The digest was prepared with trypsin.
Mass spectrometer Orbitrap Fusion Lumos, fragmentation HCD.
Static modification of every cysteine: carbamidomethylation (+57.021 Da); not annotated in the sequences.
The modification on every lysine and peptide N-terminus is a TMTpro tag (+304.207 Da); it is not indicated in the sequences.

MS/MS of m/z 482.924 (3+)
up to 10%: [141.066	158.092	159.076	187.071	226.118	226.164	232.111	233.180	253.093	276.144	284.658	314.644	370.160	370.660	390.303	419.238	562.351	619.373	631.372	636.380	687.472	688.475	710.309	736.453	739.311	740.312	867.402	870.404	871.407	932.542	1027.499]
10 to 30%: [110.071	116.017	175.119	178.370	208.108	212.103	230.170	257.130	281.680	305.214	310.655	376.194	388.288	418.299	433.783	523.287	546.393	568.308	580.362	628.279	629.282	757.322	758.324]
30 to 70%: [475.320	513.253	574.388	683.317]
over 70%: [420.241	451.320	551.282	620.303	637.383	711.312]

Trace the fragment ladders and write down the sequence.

Taking the precursor at m/z 482.924 with its charge of 3+, we get a neutral mass of 1445.750 Da.

y series, C-terminal residue first, counted from water plus a proton (19.018):
y1 451.320: +432.302 = K(+304.21)
y2 580.362: +129.042 = E
y3 637.383: +57.021 = G
y4 736.453: +99.070 = V
Remaining mass between the last y ion and MH+: 710.30 = an open gap

Here is the b series, read from the N-terminus and starting from a proton (1.007):
b1 420.241: +419.234 = D with the terminal +304.21
b2 551.282: +131.041 = M
b3 711.312: +160.030 = C(+57.02)
b(n) 867.402: +156.090 = a gap that could be R, or G + V
Spacing between the final b ion and MH+ minus water: 561.34 = a gap that could be E + K(+304.21)

The match is the peptide DMCVGEK. Its calculated mass is 1445.750 Da.

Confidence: very strong
Labelled peaks: 451.320 y1, 637.383 y3, 711.312 b3, 420.241 b1, 551.282 b2, 683.317 a3, 305.214 tag ion, 580.362 y2, 281.680 y2-H2O++, 523.287 a2, 867.402 b5, 619.373 y3-H2O, 187.071 internal-GE, 159.076 internal-GE-CO, 562.351 y2-H2O, 736.453 y4, 226.164 y1++